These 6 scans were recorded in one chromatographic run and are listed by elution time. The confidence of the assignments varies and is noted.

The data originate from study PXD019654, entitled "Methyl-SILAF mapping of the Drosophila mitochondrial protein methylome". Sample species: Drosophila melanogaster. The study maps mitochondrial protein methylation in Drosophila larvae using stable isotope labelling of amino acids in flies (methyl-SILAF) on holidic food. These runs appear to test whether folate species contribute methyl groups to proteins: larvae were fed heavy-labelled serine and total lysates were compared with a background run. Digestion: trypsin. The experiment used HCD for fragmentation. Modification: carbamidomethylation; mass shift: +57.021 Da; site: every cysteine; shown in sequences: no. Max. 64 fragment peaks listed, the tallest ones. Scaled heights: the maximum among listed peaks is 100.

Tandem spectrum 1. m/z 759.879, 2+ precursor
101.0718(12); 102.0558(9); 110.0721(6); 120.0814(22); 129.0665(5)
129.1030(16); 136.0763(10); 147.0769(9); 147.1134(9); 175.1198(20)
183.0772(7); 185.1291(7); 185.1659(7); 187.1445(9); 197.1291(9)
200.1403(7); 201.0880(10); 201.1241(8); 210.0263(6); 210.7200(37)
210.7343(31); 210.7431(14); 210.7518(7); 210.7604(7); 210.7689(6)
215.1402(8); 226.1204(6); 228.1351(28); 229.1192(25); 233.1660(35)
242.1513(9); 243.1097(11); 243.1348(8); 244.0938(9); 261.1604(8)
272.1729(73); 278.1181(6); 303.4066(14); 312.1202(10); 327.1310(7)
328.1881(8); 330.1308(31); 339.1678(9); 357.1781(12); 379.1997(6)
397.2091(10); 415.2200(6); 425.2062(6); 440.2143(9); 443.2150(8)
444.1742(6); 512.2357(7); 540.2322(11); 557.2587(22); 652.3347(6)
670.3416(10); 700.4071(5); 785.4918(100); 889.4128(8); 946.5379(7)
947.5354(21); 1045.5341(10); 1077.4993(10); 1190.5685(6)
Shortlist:
- VEVISTPEVCEQK selected as M+1, 0.60
- other, 0.40
Fragment ions:
101.0718(12) Q immonium; 102.0558(9) E immonium; 110.0721(6) ?; 120.0814(22) ?; 129.0665(5) ?
129.1030(16) y1-H2O; 136.0763(10) ?; 147.0769(9) ?; 147.1134(9) y1; 175.1198(20) ?
183.0772(7) ?; 185.1291(7) ?; 185.1659(7) ?; 187.1445(9) ?; 197.1291(9) ?
200.1403(7) ?; 201.0880(10) ?; 201.1241(8) a2; 210.0263(6) ?; 210.7200(37) ?
210.7343(31) ?; 210.7431(14) ?; 210.7518(7) ?; 210.7604(7) ?; 210.7689(6) ?
215.1402(8) ?; 226.1204(6) ?; 228.1351(28) ?; 229.1192(25) b2; 233.1660(35) ?
242.1513(9) ?; 243.1097(11) ?; 243.1348(8) ?; 244.0938(9) ?; 261.1604(8) ?
272.1729(73) ?; 278.1181(6) ?; 303.4066(14) ?; 312.1202(10) ?; 327.1310(7) ?
328.1881(8) b3; 330.1308(31) ?; 339.1678(9) ?; 357.1781(12) ?; 379.1997(6) ?
397.2091(10) ?; 415.2200(6) ?; 425.2062(6) ?; 440.2143(9) ?; 443.2150(8) ?
444.1742(6) ?; 512.2357(7) ?; 540.2322(11) ?; 557.2587(22) ?; 652.3347(6) ?
670.3416(10) ?; 700.4071(5) ?; 785.4918(100) ?; 889.4128(8) y7; 946.5379(7) ?
947.5354(21) ?; 1045.5341(10) ?; 1077.4993(10) y9; 1190.5685(6) y10

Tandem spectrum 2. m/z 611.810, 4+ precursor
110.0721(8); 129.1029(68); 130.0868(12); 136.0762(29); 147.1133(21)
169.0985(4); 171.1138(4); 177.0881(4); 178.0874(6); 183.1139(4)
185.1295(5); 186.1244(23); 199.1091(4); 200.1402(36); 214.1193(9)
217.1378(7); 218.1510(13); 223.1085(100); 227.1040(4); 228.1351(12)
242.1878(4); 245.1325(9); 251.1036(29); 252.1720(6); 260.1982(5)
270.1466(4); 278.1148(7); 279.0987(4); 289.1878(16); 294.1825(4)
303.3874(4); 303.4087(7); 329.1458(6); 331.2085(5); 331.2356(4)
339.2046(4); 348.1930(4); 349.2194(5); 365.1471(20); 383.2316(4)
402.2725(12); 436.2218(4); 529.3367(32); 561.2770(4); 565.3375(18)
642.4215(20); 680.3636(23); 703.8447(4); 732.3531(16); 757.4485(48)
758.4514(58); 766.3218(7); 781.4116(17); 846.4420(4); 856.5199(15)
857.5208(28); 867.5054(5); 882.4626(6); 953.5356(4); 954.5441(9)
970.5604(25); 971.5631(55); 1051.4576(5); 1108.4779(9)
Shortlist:
- NLKPEECLHIGDGPTTDYLAAK selected as M+2, 0.99
Chemical formula: C106H168N28O36S; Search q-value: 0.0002
Fragment ions:
110.0721(8) H immonium; 129.1029(68) y1-H2O; 130.0868(12) y1-NH3; 136.0762(29) Y immonium; 147.1133(21) y1
169.0985(4) ?; 171.1138(4) ?; 177.0881(4) ?; 178.0874(6) ?; 183.1139(4) ?
185.1295(5) ?; 186.1244(23) ?; 199.1091(4) ?; 200.1402(36) a2; 214.1193(9) ?
217.1378(7) ?; 218.1510(13) y2; 223.1085(100) ?; 227.1040(4) ?; 228.1351(12) b2
242.1878(4) ?; 245.1325(9) ?; 251.1036(29) ?; 252.1720(6) ?; 260.1982(5) ?
270.1466(4) ?; 278.1148(7) ?; 279.0987(4) ?; 289.1878(16) y3; 294.1825(4) ?
303.3874(4) ?; 303.4087(7) ?; 329.1458(6) ?; 331.2085(5) ?; 331.2356(4) ?
339.2046(4) b3-NH3; 348.1930(4) int YLA; 349.2194(5) ?; 365.1471(20) ?; 383.2316(4) ?
402.2725(12) y4; 436.2218(4) ?; 529.3367(32) ?; 561.2770(4) b9 2+; 565.3375(18) y5
642.4215(20) ?; 680.3636(23) y6; 703.8447(4) b12 2+; 732.3531(16) b13 2+; 757.4485(48) ?
758.4514(58) ?; 766.3218(7) int PEECLH; 781.4116(17) y7; 846.4420(4) ?; 856.5199(15) ?
857.5208(28) ?; 867.5054(5) ?; 882.4626(6) y8; 953.5356(4) ?; 954.5441(9) ?
970.5604(25) ?; 971.5631(55) ?; 1051.4576(5) ?; 1108.4779(9) ?

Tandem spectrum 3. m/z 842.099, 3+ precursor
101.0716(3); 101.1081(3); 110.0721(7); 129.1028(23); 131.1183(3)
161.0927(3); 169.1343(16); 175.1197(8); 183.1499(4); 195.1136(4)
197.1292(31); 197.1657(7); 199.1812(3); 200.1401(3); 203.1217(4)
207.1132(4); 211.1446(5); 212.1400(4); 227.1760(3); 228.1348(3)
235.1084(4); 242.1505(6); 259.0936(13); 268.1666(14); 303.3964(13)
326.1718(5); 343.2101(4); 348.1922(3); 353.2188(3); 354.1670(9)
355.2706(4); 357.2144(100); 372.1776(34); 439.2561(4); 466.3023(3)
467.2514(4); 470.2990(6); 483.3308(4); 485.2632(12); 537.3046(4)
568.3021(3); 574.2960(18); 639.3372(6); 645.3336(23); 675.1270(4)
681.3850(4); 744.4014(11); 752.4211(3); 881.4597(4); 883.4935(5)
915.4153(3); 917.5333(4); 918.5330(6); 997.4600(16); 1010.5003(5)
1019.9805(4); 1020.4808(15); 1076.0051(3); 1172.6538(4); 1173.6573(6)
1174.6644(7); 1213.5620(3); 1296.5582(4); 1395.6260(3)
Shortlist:
- KILQPLIDCDLSDEHVAPNSTR selected as M+3, 0.90
Chemical formula: C107H177N31O37S; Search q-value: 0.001
Fragment ions:
101.0716(3) Q immonium; 101.1081(3) a1; 110.0721(7) H immonium; 129.1028(23) ?; 131.1183(3) ?
161.0927(3) ?; 169.1343(16) b3-H2O 2+; 175.1197(8) y1; 183.1499(4) ?; 195.1136(4) ?
197.1292(31) ?; 197.1657(7) ?; 199.1812(3) ?; 200.1401(3) ?; 203.1217(4) ?
207.1132(4) ?; 211.1446(5) ?; 212.1400(4) ?; 227.1760(3) ?; 228.1348(3) ?
235.1084(4) ?; 242.1505(6) ?; 259.0936(13) ?; 268.1666(14) ?; 303.3964(13) ?
326.1718(5) ?; 343.2101(4) ?; 348.1922(3) ?; 353.2188(3) ?; 354.1670(9) ?
355.2706(4) b3; 357.2144(100) ?; 372.1776(34) ?; 439.2561(4) ?; 466.3023(3) b4-NH3
467.2514(4) ?; 470.2990(6) ?; 483.3308(4) b4; 485.2632(12) ?; 537.3046(4) ?
568.3021(3) ?; 574.2960(18) y5; 639.3372(6) ?; 645.3336(23) y6; 675.1270(4) ?
681.3850(4) ?; 744.4014(11) y7; 752.4211(3) ?; 881.4597(4) y8; 883.4935(5) ?
915.4153(3) ?; 917.5333(4) ?; 918.5330(6) ?; 997.4600(16) ?; 1010.5003(5) y9
1019.9805(4) y18 2+; 1020.4808(15) y18 2+ iso1; 1076.0051(3) ?; 1172.6538(4) ?; 1173.6573(6) ?
1174.6644(7) ?; 1213.5620(3) ?; 1296.5582(4) ?; 1395.6260(3) ?

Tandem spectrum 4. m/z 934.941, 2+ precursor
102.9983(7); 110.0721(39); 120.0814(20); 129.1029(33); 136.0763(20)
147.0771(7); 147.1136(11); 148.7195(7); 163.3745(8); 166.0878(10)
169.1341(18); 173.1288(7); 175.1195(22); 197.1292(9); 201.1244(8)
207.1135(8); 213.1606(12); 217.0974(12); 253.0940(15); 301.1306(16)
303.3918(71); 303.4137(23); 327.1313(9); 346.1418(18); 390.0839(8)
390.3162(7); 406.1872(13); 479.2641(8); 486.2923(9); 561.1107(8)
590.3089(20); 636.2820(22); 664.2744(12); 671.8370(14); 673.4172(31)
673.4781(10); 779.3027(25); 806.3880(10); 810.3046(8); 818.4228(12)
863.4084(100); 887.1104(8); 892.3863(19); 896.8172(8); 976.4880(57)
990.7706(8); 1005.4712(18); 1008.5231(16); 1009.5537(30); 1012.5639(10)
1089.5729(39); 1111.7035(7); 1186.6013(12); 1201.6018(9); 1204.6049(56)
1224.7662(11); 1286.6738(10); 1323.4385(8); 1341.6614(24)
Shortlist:
- FSEYHDLIGSEALACR selected as M+1, 0.99
Chemical formula: C81H122N22O27S; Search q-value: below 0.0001
Fragment ions:
102.9983(7) ?; 110.0721(39) H immonium; 120.0814(20) F immonium; 129.1029(33) ?; 136.0763(20) Y immonium
147.0771(7) ?; 147.1136(11) ?; 148.7195(7) ?; 163.3745(8) ?; 166.0878(10) ?
169.1341(18) ?; 173.1288(7) ?; 175.1195(22) y1; 197.1292(9) ?; 201.1244(8) ?
207.1135(8) a2; 213.1606(12) ?; 217.0974(12) b2-H2O; 253.0940(15) int HD; 301.1306(16) int YH
303.3918(71) ?; 303.4137(23) ?; 327.1313(9) ?; 346.1418(18) b3-H2O; 390.0839(8) ?
390.3162(7) ?; 406.1872(13) y3; 479.2641(8) int HDLI; 486.2923(9) ?; 561.1107(8) ?
590.3089(20) y5; 636.2820(22) a5; 664.2744(12) b5; 671.8370(14) ?; 673.4172(31) ?
673.4781(10) ?; 779.3027(25) b6; 806.3880(10) y7; 810.3046(8) ?; 818.4228(12) ?
863.4084(100) y8; 887.1104(8) ?; 892.3863(19) b7; 896.8172(8) ?; 976.4880(57) y9
990.7706(8) ?; 1005.4712(18) b8; 1008.5231(16) ?; 1009.5537(30) ?; 1012.5639(10) ?
1089.5729(39) y10; 1111.7035(7) ?; 1186.6013(12) y11-H2O; 1201.6018(9) ?; 1204.6049(56) y11
1224.7662(11) ?; 1286.6738(10) ?; 1323.4385(8) ?; 1341.6614(24) y12

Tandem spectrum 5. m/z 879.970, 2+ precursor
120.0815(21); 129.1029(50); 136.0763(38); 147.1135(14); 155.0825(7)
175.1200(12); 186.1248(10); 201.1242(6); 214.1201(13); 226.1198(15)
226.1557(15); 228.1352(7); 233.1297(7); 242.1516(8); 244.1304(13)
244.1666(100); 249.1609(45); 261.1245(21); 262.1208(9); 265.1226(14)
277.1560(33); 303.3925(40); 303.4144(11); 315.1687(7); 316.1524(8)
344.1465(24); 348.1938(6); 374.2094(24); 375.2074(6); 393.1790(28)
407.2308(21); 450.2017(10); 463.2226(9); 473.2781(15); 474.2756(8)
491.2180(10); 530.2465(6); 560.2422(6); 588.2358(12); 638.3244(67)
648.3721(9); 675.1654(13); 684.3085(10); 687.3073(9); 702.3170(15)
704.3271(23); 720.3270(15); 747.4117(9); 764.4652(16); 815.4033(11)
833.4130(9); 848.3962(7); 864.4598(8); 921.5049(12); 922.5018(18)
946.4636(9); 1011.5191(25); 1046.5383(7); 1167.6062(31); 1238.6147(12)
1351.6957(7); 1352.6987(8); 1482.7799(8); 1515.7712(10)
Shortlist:
- YLADKGVFSEQLYPK selected as M+1, 0.90
Chemical formula: C83H124N18O24; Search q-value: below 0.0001
Fragment ions:
120.0815(21) F immonium; 129.1029(50) y1-H2O; 136.0763(38) Y immonium; 147.1135(14) y1; 155.0825(7) ?
175.1200(12) ?; 186.1248(10) ?; 201.1242(6) ?; 214.1201(13) ?; 226.1198(15) ?
226.1557(15) y2-H2O; 228.1352(7) ?; 233.1297(7) ?; 242.1516(8) ?; 244.1304(13) ?
244.1666(100) y2; 249.1609(45) a2; 261.1245(21) ?; 262.1208(9) ?; 265.1226(14) ?
277.1560(33) b2; 303.3925(40) ?; 303.4144(11) ?; 315.1687(7) int ADK; 316.1524(8) ?
344.1465(24) ?; 348.1938(6) b3; 374.2094(24) b7 2+; 375.2074(6) ?; 393.1790(28) ?
407.2308(21) y3; 450.2017(10) ?; 463.2226(9) b4; 473.2781(15) ?; 474.2756(8) ?
491.2180(10) ?; 530.2465(6) ?; 560.2422(6) ?; 588.2358(12) ?; 638.3244(67) ?
648.3721(9) y5; 675.1654(13) ?; 684.3085(10) ?; 687.3073(9) ?; 702.3170(15) ?
704.3271(23) ?; 720.3270(15) ?; 747.4117(9) b7; 764.4652(16) ?; 815.4033(11) ?
833.4130(9) ?; 848.3962(7) ?; 864.4598(8) y7; 921.5049(12) ?; 922.5018(18) ?
946.4636(9) ?; 1011.5191(25) y8; 1046.5383(7) ?; 1167.6062(31) y10; 1238.6147(12) b11
1351.6957(7) b12; 1352.6987(8) b12 iso1; 1482.7799(8) ?; 1515.7712(10) ?

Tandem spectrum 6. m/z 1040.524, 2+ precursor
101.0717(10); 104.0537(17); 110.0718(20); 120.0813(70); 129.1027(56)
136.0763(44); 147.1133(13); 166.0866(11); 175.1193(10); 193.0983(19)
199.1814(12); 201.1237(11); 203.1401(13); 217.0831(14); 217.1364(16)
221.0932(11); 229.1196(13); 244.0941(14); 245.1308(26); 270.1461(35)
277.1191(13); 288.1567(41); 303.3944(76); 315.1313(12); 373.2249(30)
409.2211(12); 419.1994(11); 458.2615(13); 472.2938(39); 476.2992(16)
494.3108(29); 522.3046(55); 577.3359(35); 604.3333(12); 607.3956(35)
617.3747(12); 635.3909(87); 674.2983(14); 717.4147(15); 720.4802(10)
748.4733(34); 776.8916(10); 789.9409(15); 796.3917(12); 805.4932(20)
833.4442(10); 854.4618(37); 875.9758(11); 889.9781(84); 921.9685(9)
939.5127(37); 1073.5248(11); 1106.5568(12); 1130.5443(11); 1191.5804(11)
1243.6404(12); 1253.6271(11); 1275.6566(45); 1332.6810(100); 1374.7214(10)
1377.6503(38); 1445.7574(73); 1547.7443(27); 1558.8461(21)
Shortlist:
- SSIMLGLGETDEEIENTLK selected as M+1, 0.90
Chemical formula: C87H147N21O35S; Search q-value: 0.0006
Fragment ions:
101.0717(10) ?; 104.0537(17) M immonium; 110.0718(20) ?; 120.0813(70) ?; 129.1027(56) y1-H2O
136.0763(44) ?; 147.1133(13) y1; 166.0866(11) ?; 175.1193(10) ?; 193.0983(19) ?
199.1814(12) ?; 201.1237(11) ?; 203.1401(13) ?; 217.0831(14) ?; 217.1364(16) ?
221.0932(11) ?; 229.1196(13) ?; 244.0941(14) ?; 245.1308(26) ?; 270.1461(35) b3-H2O
277.1191(13) ?; 288.1567(41) b3; 303.3944(76) ?; 315.1313(12) ?; 373.2249(30) ?
409.2211(12) ?; 419.1994(11) b4; 458.2615(13) y4-NH3; 472.2938(39) ?; 476.2992(16) ?
494.3108(29) ?; 522.3046(55) ?; 577.3359(35) ?; 604.3333(12) y5; 607.3956(35) ?
617.3747(12) ?; 635.3909(87) ?; 674.2983(14) ?; 717.4147(15) y6; 720.4802(10) ?
748.4733(34) ?; 776.8916(10) ?; 789.9409(15) ?; 796.3917(12) ?; 805.4932(20) ?
833.4442(10) ?; 854.4618(37) ?; 875.9758(11) ?; 889.9781(84) ?; 921.9685(9) ?
939.5127(37) ?; 1073.5248(11) ?; 1106.5568(12) ?; 1130.5443(11) ?; 1191.5804(11) y10
1243.6404(12) ?; 1253.6271(11) ?; 1275.6566(45) ?; 1332.6810(100) ?; 1374.7214(10) ?
1377.6503(38) y12; 1445.7574(73) ?; 1547.7443(27) y14; 1558.8461(21) ?